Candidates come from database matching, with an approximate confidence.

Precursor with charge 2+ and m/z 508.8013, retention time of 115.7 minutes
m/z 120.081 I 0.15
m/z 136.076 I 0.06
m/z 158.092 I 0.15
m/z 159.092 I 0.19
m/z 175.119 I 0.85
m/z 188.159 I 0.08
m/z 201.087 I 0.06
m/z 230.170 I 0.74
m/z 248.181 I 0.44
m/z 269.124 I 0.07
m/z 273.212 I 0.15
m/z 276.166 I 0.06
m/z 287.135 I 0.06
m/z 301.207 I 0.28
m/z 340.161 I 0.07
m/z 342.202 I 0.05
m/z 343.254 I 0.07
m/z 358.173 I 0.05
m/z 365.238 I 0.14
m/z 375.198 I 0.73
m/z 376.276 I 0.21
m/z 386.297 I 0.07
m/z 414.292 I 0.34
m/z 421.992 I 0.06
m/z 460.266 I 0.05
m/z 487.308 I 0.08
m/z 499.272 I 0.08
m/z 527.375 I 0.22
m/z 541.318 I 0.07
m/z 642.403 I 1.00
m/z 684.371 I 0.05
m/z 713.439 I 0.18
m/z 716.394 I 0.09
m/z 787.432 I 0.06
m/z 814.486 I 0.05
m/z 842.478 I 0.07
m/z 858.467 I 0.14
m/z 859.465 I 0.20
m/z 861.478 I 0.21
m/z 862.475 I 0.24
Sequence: [+229.1629]-ALLDAER, very strong, 99%
Modifications: a TMT 6/10/11-plex tag on the N-terminus; Elemental formula: C41[13C]4H78N11[15N]O14; Calculated mass: 1015.5865 Da; Error: +1.5 ppm; Explained intensity: 65%; Backbone bonds with an ion: 6 of 6; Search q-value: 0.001; Order taken from the database: none
Explained peaks: 158.09 [y1-NH3]; 175.12 [y1]; 201.09 [internal AE]; 230.17 [intact tag]; 273.21 [a1]; 287.14 [y2-NH3]; 301.21 [b1]; 342.20 [internal LLD]; 358.17 [y3-NH3]; 375.20 [y3]; 386.30 [a2]; 414.29 [b2]; 527.38 [b3]; 642.40 [b4]; 713.44 [b5]; 716.39 [y6]; 814.49 [a6]; 842.48 [b6]

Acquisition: The sample originates from Homo sapiens. The sample: material: lung tissue; clinical group: never-smoker lung adenocarcinoma without EGFR or ALK alteration; extract: tryptic peptides, high-pH reversed-phase fraction, global proteome; fraction: 13. Digestion protease: trypsin. Mass spectrometer: Q Exactive. Fragmentation method: HCD.